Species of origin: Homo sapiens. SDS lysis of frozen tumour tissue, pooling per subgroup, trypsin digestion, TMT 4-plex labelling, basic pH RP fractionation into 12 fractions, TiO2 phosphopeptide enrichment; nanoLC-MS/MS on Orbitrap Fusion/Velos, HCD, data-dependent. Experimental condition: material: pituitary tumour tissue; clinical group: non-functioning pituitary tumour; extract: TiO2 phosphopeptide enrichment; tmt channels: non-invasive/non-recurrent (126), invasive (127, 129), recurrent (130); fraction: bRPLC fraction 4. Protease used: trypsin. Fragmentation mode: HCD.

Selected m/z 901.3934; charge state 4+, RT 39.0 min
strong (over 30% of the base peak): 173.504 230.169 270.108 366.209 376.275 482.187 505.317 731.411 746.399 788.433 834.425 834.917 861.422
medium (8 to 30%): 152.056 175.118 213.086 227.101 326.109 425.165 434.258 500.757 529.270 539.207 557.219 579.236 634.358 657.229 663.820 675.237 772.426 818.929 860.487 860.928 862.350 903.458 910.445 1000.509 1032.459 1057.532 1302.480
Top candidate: GGGGDMAEPSEAGDAPPDDGPPGELGPDGPDGPEEK(tmt) - probable, 90%
Mods: a TMT 6/10/11-plex tag on K36
Calculated monoisotopic mass: 3601.5477 Da
Error: -0.9 ppm
Explained intensity: 66%
Cleavages seen: 12 of 35
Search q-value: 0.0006
Source protein: U1 small nuclear ribonucleoprotein 70 kDa (SNRNP70, P08621)
Location: 311-346
Protein's organism: Homo sapiens
Measured neutral mass: 3601.544 Da
Assignments:
376.275 y1
505.317 y2
634.358 y3
731.411 y4
366.209 y4 2+
788.433 y5
903.458 y6
1000.509 y7
500.757 y7 2+
1057.532 y8
529.270 y8 2+
663.820 y11 2+
910.445 y16 2+
675.237 b8
1302.480 b15
326.109 b5-H2O
657.229 b8-H2O
213.086 int PD
227.101 int EP
270.108 int DGP
425.165 int PPDD
482.187 int PPDDG
539.207 int PDGPDG
557.219 int PSEAGD
579.236 int PPDDGP
230.169 intact tag